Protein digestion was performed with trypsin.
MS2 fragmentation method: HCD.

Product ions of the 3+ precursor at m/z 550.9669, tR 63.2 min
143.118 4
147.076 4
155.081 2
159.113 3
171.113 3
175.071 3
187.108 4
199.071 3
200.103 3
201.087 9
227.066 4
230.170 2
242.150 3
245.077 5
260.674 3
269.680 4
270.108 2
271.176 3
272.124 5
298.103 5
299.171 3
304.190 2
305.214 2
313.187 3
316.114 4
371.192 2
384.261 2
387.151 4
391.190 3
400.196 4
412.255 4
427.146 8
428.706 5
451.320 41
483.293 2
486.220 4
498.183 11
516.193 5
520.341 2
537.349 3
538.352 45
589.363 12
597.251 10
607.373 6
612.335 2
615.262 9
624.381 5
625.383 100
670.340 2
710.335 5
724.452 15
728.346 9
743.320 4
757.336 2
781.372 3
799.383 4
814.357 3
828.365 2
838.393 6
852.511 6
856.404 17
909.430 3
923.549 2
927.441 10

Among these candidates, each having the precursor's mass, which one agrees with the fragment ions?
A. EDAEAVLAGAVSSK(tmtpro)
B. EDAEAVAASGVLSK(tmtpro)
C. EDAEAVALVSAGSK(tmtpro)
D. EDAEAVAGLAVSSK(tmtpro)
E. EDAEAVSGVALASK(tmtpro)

Choice A (EDAEAVLAGAVSSK(tmtpro)). Totals of matched b and y ions: 15 for A, 9 for B, 10 for C, 13 for D and 7 for E.

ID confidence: 99%
Peaks accounted for:
y1+ 451.320
y2+ 538.352
y2++ 269.680
y3+ 625.383
y4+ 724.452
y6+ 852.511
y7+ 923.549
b2+ 245.077
b3+ 316.114
b5+ 516.193
b6+ 615.262
b7+ 728.346
b8+ 799.383
b9+ 856.404
b10+ 927.441
y2-H2O+ 520.341
y2-H2O++ 260.674
y3-H2O+ 607.373
y3-H2O++ 304.190
b2-H2O+ 227.066
b3-H2O+ 298.103
b4-H2O+ 427.146
b5-H2O+ 498.183
b6-H2O+ 597.251
b7-H2O+ 710.335
b8-H2O+ 781.372
b9-H2O+ 838.393
b10-H2O+ 909.430
internal AV-CO 143.118
internal SS-CO 147.076
internal VS-CO 159.113
internal AV 171.113
internal SS 175.071
internal VS 187.108
internal AGA 200.103
internal AE 201.087
internal LAG 242.150
internal AEA 272.124
internal AGAV 299.171
internal LAGA 313.187
internal AEAV 371.192
internal DAEA 387.151
intact tag 305.214